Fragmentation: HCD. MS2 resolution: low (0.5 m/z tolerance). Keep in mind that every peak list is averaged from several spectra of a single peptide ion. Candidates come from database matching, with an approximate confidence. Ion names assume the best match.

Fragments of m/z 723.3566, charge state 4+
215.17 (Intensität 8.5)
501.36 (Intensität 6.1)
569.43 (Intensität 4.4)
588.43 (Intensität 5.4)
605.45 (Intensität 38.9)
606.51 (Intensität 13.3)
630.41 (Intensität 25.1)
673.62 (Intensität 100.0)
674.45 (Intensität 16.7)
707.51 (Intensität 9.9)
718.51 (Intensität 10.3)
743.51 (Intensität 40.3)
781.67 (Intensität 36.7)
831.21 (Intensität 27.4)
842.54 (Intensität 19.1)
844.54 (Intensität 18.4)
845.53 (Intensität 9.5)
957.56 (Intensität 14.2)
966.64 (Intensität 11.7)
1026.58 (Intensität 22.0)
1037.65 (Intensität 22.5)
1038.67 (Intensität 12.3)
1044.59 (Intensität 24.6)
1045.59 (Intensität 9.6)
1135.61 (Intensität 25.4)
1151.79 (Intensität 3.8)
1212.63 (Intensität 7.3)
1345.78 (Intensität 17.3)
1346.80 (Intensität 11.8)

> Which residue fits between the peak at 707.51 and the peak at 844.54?
gap=137.03; residue=histidine (H); residue mass=137.06

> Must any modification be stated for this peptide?
Negative.

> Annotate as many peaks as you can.
- 707.51: y6
- 844.54: y7
- 1135.61: y10
- 1345.78: y12
- 673.62: y12 2+
- 781.67: y14 2+
- 501.36: b4
- 630.41: b5
- 743.51: b6
- 842.54: b7
- 957.56: b8
- 1044.59: b9
- 1026.58: b9-H2O
- 1212.63: b10-H2O
- 831.21: y15 2+ or y22 3+
- 845.53: y7 13C
- 1045.59: b9 13C
- 1346.80: y12 13C

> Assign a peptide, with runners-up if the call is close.
VHYTEIVDSWVSEPLSGFHEGQFVK
Estimated confidence: 0.99

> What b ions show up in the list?
b4, b5, b6, b7, b8 and b9.

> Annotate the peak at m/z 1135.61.
m/z 1135.61 is due to y10, that is, the last 10 residues (SGFHEGQFVK), charge 1+.